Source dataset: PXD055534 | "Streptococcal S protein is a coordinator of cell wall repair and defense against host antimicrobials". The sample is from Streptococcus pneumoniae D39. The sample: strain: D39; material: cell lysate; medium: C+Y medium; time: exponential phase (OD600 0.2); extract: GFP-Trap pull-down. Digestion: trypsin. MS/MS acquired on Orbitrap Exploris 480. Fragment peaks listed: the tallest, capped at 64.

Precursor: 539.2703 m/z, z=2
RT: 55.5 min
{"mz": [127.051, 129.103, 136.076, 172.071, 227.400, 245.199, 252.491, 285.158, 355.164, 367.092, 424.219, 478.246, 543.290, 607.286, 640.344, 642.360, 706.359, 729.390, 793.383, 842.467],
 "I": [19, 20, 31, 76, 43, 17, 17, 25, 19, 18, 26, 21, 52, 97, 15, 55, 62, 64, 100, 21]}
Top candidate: GNLSVEVM[Oxidation]GR
ID confidence: firm, 99%
PTMs: oxidation on M8
Calculated mass: 1076.5284 Da
Mass error: -2.2 ppm
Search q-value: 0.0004
Taxon: Streptococcus pneumoniae
Order not shown by the fragments: G1-N2, V7-R10
Peak labels: 172.071 = b2 | 285.158 = b3 | 355.164 = b4-NH3 | 478.246 = y4 | 543.290 = y5-CH4SO | 607.286 = y5 | 642.360 = y6-CH4SO | 706.359 = y6 | 729.390 = y7-CH4SO | 793.383 = y7